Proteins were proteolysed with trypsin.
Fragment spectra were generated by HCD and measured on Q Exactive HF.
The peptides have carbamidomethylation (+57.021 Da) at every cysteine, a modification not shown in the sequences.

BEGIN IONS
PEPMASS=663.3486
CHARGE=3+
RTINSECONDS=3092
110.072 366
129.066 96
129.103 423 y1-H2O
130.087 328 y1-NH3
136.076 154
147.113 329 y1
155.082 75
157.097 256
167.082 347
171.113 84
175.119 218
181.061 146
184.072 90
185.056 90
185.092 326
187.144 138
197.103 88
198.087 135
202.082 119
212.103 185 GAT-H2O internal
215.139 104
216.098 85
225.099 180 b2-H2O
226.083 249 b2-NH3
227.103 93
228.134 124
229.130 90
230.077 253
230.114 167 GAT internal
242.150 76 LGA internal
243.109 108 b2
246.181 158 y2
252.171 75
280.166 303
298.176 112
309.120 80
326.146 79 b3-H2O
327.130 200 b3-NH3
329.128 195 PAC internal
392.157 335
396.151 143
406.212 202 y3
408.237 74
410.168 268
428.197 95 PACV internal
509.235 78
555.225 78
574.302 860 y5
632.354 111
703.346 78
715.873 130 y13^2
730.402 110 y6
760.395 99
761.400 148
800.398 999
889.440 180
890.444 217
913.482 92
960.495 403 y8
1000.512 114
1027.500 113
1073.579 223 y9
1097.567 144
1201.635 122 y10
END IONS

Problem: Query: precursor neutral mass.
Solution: The neutral mass is 1987.024 Da, from (m/z − 1.00728) × 3.

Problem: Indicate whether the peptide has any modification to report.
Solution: The answer is no.

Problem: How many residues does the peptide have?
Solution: It has 18 residues.

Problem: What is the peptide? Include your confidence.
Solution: QNTTLGATQLTERPACVK, confident

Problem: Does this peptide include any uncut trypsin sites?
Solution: None were missed.

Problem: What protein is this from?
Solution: Phosphatidylinositol 4-kinase alpha (Pi4ka, E9Q3L2), residues 1119 to 1136.

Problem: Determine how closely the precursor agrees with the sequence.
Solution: A theoretical m/z of 663.3458 puts the error at +4.2 ppm.

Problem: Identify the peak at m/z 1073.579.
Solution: m/z 1073.579 is due to y9, that is, the last 9 residues (LTERPACVK), charge 1+.